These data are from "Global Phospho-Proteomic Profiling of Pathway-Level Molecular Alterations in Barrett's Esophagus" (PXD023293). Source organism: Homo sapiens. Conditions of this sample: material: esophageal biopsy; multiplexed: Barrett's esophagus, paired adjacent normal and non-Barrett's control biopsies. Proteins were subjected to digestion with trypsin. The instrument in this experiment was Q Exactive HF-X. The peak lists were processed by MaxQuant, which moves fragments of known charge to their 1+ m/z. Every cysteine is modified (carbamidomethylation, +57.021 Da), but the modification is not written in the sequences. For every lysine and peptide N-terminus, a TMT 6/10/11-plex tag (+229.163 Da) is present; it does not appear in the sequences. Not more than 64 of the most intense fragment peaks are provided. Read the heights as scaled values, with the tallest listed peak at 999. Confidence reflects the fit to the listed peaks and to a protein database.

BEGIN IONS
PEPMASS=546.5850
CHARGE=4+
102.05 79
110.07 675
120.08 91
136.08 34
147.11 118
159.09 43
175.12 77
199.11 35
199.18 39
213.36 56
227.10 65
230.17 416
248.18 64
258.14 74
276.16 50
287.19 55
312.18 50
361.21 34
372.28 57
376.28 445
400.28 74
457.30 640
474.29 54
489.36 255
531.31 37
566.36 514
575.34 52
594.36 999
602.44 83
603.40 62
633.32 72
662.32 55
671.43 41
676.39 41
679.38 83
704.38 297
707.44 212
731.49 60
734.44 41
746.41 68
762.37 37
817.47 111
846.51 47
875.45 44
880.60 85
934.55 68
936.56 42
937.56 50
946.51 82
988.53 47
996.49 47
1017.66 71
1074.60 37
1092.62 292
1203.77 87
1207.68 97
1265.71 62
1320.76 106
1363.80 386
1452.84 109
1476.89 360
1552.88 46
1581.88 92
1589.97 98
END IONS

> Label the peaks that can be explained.
ion	m/z
y1 +K	376.28
y2 +L	489.36
y3 +L	602.44
y4 +E	731.49
y5 +D	846.51
y6 +K	1203.77
y7 +C	1363.80
y8 +L	1476.89
y9 +L	1589.97
b1 +G	287.19
b2 +I	400.28
b3 +G	457.30
b4 +H	594.36
b5 +L	707.44
b9	1452.84
b10 +E	1581.88
a2	372.28
a4	566.36
internal CKD	633.32
internal LCKD	746.41
internal CKDE	762.37
immonium E	102.05
immonium H	110.07
intact tag	230.17

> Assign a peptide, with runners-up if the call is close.
#1 GIGHLLCKDELLK (0.99)

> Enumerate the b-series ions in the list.
b1, b2, b3, b4, b5, b9 and b10.